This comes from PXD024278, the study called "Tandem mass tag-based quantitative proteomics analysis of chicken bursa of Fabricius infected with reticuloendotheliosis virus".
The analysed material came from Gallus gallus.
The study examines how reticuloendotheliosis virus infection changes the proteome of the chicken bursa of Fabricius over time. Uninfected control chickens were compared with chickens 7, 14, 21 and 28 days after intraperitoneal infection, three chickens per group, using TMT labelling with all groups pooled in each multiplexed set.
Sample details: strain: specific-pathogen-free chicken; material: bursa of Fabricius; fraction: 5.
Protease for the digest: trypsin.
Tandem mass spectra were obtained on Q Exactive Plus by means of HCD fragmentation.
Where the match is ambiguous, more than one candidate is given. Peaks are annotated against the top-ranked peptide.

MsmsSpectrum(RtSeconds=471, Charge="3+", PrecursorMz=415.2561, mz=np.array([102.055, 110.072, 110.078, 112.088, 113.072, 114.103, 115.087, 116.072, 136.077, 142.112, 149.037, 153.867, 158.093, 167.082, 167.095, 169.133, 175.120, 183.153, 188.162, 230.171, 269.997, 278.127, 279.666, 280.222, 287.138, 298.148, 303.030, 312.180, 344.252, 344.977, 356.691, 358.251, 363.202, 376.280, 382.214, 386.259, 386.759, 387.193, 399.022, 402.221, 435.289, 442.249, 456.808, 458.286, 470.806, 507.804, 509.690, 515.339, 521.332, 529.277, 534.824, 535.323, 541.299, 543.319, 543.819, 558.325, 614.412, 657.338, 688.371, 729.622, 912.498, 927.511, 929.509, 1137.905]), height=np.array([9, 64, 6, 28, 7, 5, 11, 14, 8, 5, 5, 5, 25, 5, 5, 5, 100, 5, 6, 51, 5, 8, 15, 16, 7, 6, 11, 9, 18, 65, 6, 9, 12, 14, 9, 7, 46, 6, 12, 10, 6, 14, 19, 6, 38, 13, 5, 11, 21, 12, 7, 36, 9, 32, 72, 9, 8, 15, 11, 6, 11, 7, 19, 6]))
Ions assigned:
- y1, 175.12
- y5, 529.28
- y7, 657.34
- b3^2, 358.25
- b4^2, 386.76
- b5^2, 435.29
- b6^2, 470.81
- b7^2, 535.32
- y1-17, 158.09
- y2-17, 287.14
- immonium E, 102.06
- immonium R-17, 112.09
- cleaved tag, 230.17
Peptide candidates:
1. [TMT6plex]-K[TMT6plex]GAGPAER, high, 98%
Modified residues: a TMT 6/10/11-plex tag on the N-terminus and a TMT 6/10/11-plex tag on K1 | Elemental formula: C48[13C]8H96N14[15N]2O15 | Calculated monoisotopic mass: 1242.7450 Da | Protein: Prolactin regulatory element binding (PREB, A0A8V0XWC7) | Residues: 116-123 | Observed mass: 1242.746 Da | Order taken from the database: G2-A3